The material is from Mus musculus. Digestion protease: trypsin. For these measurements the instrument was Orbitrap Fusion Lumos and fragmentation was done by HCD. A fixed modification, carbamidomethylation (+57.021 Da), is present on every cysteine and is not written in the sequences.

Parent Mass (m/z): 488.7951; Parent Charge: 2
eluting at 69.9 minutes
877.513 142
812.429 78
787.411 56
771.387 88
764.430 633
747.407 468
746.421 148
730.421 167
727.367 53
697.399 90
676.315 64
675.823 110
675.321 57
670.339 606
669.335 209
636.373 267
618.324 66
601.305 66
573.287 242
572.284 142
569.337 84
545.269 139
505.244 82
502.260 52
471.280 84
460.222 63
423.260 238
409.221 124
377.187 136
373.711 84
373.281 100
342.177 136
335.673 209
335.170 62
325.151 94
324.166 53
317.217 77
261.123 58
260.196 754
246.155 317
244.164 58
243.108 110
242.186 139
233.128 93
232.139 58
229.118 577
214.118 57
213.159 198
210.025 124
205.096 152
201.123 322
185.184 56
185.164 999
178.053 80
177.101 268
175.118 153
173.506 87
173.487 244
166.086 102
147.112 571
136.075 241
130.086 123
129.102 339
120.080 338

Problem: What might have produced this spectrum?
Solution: VIQNVYLK
Chance of being right: 99%

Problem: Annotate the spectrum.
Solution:
  185.164 a2+
  260.196 y2+
  764.430 y6+
  147.112 y1+
  747.407 y6-NH3+
  129.102 y1-H2O+
  636.373 y5+
  136.075 immonium Y
  423.260 y3+
  213.159 b2+
  877.513 y7+
  242.186 y2-H2O+
  342.177 internal-QNV
  130.086 y1-NH3+

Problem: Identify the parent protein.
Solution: Toll-like receptor 13 (Tlr13, Q6R5N8), residues 284 to 291.

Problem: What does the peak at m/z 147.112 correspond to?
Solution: The signal at m/z 147.112 corresponds to y1+, namely the last residue (K), charge 1+.

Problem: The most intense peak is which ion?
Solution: m/z 185.164 is due to a2+, that is, the first 2 residues (VI), charge 1+, minus CO.